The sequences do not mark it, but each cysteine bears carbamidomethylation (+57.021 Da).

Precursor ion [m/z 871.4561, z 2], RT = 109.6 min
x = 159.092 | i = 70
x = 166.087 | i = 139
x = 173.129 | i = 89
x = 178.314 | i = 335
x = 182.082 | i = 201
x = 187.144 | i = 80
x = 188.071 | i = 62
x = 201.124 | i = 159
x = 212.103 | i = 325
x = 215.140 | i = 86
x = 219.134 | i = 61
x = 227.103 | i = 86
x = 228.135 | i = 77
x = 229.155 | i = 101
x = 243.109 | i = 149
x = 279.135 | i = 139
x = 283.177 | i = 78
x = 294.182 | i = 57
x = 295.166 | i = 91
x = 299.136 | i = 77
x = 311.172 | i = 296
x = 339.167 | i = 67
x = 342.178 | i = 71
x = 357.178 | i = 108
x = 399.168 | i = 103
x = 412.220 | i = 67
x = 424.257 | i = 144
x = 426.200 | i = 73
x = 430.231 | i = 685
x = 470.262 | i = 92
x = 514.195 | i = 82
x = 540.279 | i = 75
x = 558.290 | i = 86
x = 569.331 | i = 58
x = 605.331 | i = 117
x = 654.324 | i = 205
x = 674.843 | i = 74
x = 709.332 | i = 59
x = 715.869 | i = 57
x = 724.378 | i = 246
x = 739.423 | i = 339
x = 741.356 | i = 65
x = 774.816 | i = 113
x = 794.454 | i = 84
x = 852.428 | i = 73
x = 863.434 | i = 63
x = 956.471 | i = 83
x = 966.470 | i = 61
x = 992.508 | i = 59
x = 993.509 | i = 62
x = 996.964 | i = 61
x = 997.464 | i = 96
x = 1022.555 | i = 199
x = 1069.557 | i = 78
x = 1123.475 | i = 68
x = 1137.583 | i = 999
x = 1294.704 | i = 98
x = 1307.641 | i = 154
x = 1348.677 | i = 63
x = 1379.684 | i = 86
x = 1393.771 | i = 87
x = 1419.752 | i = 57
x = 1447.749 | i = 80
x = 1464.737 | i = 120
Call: AQIRVGNPWDPNVLY
How sure: high, 90%
Lower-ranked matches: none in contention
Mods: none
Elemental formula: C80H120N22O22
Error: +1.7 ppm
Matched intensity: 39%
Cleavages seen: 6 of 14
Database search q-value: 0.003
Protein match: Alpha-aminoadipic semialdehyde dehydrogenase (ALDH7A1, P49419)
Residues: 355-369
Order not fixed by the main ion series: A1-N7, P8-W9, P11-N12
Explained peaks: 1137.583 (b10), 739.423 (b7), 311.172 (int PNV), 724.378 (b13²⁺), 182.082 (y1), 1022.555 (b9), 424.257 (int PNVL), 605.331 (y5), 399.168 (int PWD), 295.166 (y2), 1447.749 (b13), 674.843 (b12²⁺), 426.200 (int DPNV), 159.092 (imm(W)), 1348.677 (b12), 709.332 (int PWDPNV), 715.869 (b13-NH3²⁺), 1419.752 (a13)

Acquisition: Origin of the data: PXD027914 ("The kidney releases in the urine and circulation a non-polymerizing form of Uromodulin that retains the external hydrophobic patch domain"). Material from Homo sapiens was analysed. Recorded for this sample: method: Orbitrap Fusion Lumos, chymotrypsin digest, EThcD. Proteins were subjected to digestion with chymotrypsin. Fragmentation = HCD.